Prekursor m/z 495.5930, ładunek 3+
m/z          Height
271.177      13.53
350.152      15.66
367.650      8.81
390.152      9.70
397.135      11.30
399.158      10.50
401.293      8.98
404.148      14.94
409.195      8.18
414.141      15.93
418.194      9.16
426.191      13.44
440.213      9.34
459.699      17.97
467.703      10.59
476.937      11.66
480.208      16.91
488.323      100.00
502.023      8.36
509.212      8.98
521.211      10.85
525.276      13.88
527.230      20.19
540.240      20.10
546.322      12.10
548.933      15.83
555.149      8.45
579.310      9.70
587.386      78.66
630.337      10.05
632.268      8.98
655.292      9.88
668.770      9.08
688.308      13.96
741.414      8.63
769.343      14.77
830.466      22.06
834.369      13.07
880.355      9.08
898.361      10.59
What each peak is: y4 at 488.323, y5 at 587.386, y7 at 830.466, b4 at 527.230, b3 at 414.141, b6 at 769.343, y2-NH3 at 271.177, b7 at 898.361, b5 at 655.292, b7-H2O at 880.355, y3 at 401.293, b4-H2O at 509.212
Peptide: EHM(ox)IQNEVSILR (firm)
Modifications: oxidation on M3
Formula: C62H105N19O21S
Calculated monoisotopic mass: 1483.7453 Da
Mass error: +8.0 ppm
Explained intensity: 49%
Backbone bonds with an ion: 7 of 11
Order not fixed by the main ion series: E1-M3, I10-R12

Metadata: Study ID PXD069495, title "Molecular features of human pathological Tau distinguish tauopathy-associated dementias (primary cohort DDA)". Species sampled: Homo sapiens. Conditions of this sample: material: cerebral cortex; clinical group: chronic traumatic encephalopathy; extract: sarkosyl-insoluble fraction. Digestion of the proteins employed trypsin. Spectra were acquired on timsTOF Pro.